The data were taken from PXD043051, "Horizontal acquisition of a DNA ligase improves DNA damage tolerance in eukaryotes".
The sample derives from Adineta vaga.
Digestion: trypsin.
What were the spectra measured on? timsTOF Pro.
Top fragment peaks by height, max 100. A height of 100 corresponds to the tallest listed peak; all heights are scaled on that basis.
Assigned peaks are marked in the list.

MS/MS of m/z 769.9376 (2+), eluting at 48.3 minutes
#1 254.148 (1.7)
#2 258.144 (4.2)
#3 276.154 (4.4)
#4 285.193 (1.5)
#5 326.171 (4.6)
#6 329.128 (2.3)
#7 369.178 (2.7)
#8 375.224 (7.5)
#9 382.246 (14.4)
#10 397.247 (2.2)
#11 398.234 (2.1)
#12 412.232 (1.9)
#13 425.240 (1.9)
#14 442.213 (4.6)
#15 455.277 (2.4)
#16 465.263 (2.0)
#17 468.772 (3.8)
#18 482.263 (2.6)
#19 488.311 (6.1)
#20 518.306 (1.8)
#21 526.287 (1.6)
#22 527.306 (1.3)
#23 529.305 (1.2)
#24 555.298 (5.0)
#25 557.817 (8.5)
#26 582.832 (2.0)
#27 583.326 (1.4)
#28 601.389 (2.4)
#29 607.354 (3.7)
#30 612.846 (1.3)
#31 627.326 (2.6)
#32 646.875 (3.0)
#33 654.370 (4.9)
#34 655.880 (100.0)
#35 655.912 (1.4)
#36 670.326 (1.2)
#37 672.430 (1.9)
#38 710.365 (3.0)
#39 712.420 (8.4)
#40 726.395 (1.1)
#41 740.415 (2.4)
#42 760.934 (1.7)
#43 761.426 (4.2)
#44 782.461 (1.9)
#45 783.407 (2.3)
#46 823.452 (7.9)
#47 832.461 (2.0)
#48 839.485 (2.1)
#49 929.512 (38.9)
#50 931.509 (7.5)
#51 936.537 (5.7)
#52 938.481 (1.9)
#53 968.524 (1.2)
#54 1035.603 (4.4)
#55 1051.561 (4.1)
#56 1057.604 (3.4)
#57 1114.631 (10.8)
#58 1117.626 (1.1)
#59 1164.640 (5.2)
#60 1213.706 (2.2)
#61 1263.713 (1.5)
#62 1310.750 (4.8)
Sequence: no reliable match